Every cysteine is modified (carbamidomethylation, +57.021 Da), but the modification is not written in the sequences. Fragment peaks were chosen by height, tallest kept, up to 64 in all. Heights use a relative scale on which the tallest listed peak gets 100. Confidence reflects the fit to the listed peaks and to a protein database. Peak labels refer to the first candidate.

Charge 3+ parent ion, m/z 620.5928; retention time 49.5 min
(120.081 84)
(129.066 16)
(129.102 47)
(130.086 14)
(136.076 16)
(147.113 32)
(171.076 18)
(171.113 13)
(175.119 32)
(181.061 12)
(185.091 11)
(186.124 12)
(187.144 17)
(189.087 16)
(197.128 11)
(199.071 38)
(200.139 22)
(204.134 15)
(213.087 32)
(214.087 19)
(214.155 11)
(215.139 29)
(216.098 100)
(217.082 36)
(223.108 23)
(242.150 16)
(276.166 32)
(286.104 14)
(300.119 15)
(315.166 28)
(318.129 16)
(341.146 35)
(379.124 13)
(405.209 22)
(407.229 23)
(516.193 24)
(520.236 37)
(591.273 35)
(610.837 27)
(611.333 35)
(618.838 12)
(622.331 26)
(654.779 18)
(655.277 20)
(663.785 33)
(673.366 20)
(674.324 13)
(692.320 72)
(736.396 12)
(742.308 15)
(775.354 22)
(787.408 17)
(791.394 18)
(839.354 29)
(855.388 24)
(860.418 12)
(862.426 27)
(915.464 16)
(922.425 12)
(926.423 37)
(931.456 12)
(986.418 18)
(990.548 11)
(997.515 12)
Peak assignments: y1 +R (175.119); y2 +T (276.166); y3 +E (405.209); y4 +D (520.236); y5 +A (591.273); y6 +T (692.320); y7 +M[Oxidation] (839.354); y8 +F (986.418); y11^2 +PDQ (663.785); b2 +ES (217.082); y7-CH4SO (775.354); y8-CH4SO (922.425); y11-H2O^2 (654.779); y11-NH3^2 (655.277); b2-H2O (199.071); b3-H2O (286.104); b5-H2O (516.193); a2 (189.087); internal SET-H2O (300.119); internal SET (318.129); internal PDQ (341.146); F immonium (120.081)
Peptide call: ESSETPDQFM[Oxidation]TADETR (prob. 99%)
Modifications: oxidation on M10
Formula: C74H114N20O34S
Backbone bonds with an ion: 10 of 15
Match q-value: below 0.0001
Taxon: Homo sapiens
Measured neutral mass: 1858.757 Da

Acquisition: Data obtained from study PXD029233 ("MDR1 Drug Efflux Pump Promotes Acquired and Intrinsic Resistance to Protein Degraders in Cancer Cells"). Source organism: Homo sapiens. The sample: strain: SUM159; material: cancer cells; resistance: MZ1-resistant; extract: total proteome. The proteins had been digested by trypsin. The technique used to fragment the peptides was HCD.